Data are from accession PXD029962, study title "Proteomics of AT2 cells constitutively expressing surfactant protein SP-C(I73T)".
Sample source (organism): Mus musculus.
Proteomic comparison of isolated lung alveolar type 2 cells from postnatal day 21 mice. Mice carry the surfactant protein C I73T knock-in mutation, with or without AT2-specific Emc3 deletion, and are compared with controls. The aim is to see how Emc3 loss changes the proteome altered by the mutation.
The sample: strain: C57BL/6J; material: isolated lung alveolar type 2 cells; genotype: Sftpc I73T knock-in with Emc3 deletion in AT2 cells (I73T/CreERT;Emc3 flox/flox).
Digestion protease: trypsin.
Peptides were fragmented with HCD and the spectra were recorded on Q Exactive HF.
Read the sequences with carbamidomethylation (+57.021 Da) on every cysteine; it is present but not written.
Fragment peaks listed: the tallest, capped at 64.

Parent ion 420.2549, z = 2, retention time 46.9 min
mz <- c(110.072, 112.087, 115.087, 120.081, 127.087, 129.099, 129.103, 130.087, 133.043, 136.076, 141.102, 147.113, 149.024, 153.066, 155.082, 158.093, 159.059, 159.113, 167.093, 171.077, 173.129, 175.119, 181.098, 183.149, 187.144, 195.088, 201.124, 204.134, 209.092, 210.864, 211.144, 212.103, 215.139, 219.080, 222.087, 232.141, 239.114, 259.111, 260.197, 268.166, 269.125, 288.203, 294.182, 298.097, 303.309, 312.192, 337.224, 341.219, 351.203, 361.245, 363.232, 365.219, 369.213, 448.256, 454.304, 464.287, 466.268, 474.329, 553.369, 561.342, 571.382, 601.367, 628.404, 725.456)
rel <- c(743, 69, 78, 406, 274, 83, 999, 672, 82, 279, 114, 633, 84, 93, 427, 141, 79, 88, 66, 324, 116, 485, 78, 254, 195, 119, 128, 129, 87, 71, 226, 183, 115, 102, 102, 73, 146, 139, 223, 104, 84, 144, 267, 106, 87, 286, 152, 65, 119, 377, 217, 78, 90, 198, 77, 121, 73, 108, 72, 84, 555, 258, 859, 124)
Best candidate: GGPGPLTLK
P(correct): 0.99
Precursor mass error: +4.8 ppm
Share of listed intensity explained: 45%
Backbone bonds with an ion: 7 of 8
Species: Mus musculus
Peptide ends: one end was not made by the enzyme
Stretches of unproven order: none
Annotated peaks: 129.103: y1-H2O | 130.087: y1-NH3 | 147.113: y1 | 212.103: b3 | 260.197: y2 | 268.166: GPL internal | 269.125: b4 | 294.182: PLT-H2O internal | 312.192: PLT internal | 361.245: y3 | 363.232: y7²⁺ | 365.219: PGPL internal | 369.213: GPLT internal | 466.268: PGPLT internal | 474.329: y4 | 553.369: y5-H2O | 571.382: y5 | 628.404: y6 | 725.456: y7